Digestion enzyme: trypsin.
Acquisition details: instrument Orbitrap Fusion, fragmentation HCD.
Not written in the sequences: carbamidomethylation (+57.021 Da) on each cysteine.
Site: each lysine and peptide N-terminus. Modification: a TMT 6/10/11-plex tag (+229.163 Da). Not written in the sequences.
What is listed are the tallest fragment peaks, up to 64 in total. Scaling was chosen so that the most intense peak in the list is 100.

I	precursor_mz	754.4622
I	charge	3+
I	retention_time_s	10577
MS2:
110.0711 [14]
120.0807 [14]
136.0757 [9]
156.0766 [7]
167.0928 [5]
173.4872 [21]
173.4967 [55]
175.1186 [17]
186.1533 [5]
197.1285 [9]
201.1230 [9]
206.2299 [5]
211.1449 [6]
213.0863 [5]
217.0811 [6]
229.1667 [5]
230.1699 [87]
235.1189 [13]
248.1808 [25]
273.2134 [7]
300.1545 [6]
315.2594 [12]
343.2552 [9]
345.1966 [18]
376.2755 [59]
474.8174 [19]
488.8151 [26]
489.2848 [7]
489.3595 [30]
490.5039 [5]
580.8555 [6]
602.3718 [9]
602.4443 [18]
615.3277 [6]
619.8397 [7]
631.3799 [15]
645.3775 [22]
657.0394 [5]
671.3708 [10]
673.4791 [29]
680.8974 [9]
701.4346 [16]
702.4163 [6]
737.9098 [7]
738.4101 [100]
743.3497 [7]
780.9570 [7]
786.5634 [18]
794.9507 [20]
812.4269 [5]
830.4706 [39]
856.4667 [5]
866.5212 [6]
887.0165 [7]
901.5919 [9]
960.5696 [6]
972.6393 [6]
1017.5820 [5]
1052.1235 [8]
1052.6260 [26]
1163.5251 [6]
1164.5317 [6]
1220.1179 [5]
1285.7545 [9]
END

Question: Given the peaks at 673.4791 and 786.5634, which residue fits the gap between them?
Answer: Measured gap 113.0843 versus residue mass 113.0841: a match to leucine or isoleucine (L/I).

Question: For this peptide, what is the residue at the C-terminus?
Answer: K, lysine.

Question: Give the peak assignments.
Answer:
b(9)^2+	738.4101
whole tag	230.1699
y(1)	376.2755
b(11)^2+	830.4706
y(2)	489.3595
y(4)	673.4791
b(4)^2+	488.8151
b(7)^2+	645.3775
b(10)^2+	794.9507
y(3)	602.4443
y(5)	786.5634
imm F	120.0807
a(1)	315.2594
b(8)^2+	680.8974
b(1)	343.2552
y(10)	1285.7545
y(6)	901.5919
b(12)^2+	887.0165
internal SE	217.0811
b(6)^2+	580.8555
internal ADI	300.1545

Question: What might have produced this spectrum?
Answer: LFKEPSEADIALLK 0.99

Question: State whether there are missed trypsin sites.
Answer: Total missed: 1 (after K3).

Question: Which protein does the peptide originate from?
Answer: Plasminogen (PLG, P06867), residues 656 to 669; it is shared, with other genes numbering 2.

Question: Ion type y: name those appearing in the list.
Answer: y1, y2, y3, y4, y5, y6 and y10.

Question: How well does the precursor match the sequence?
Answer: A theoretical m/z of 754.4623 puts the error at -0.1 ppm.